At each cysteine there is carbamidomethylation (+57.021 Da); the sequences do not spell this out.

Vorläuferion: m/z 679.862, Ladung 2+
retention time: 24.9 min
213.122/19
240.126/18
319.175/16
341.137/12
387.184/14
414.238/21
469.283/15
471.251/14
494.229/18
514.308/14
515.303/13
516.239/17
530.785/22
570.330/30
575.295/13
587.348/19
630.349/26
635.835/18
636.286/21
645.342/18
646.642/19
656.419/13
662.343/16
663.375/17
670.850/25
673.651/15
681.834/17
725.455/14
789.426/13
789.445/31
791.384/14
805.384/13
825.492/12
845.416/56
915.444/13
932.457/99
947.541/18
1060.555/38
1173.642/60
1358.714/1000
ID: ANLKSPLTEEEK
Match confidence: 0.90
Mods: none | Theoretical neutral mass: 1357.7089 Da | Explained intensity: 75% | Backbone bonds with an ion: 5 of 11 | Taxon: Flavobacterium johnsoniae
Fragment ions:
387.184 → y3-H2O
514.308 → b5
516.239 → y4-H2O
530.785 → y9 2+
635.835 → y11-NH3 2+
670.850 → precursor-H2O 2+
825.492 → b8
845.416 → y7
915.444 → y8-NH3
932.457 → y8
1060.555 → y9
1173.642 → y10
1358.714 → precursor

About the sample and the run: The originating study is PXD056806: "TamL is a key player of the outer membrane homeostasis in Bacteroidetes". Sample: Flavobacterium johnsoniae. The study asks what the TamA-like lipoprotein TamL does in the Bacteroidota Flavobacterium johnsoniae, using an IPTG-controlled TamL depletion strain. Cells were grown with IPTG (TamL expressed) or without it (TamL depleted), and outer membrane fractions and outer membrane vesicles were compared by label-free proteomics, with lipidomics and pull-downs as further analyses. Sample details: medium: CYE medium. Proteins were subjected to digestion with trypsin. The mass spectrometer was timsTOF Pro.